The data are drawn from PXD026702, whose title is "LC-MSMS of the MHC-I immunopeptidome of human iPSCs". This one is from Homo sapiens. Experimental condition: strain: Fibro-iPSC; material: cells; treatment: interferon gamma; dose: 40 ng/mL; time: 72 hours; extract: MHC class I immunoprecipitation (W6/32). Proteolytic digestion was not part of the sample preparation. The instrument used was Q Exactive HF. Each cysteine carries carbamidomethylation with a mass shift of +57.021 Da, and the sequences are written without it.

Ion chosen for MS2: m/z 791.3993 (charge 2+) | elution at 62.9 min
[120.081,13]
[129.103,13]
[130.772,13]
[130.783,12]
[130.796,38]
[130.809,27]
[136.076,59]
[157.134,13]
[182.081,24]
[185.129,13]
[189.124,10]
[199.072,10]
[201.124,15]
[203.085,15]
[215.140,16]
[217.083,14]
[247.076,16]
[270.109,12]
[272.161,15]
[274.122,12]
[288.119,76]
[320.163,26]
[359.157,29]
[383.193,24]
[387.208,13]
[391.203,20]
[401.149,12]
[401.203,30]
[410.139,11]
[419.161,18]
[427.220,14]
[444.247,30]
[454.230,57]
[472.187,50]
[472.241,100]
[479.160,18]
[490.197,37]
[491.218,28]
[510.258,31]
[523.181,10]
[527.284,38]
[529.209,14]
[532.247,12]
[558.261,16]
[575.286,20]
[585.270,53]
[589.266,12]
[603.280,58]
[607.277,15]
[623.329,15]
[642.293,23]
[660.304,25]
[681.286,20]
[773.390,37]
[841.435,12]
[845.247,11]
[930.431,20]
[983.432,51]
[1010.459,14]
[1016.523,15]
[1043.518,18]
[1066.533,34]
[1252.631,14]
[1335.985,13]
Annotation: {"imm. Y": 136.076, "y1": 182.081, "b2": 215.140, "b4-H2O": 383.193, "b4": 401.203, "a5": 444.247, "b5-H2O": 454.230, "b5": 472.241, "y13": 1252.631}
Putative peptide: TIDAAGTSNGVRVTGY
Conf.: probable
Modified residues: none | Precursor error: +2.9 ppm | Bonds covered: 5 of 15 | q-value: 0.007 | Species: Homo sapiens | Precursor neutral mass: 1580.784 Da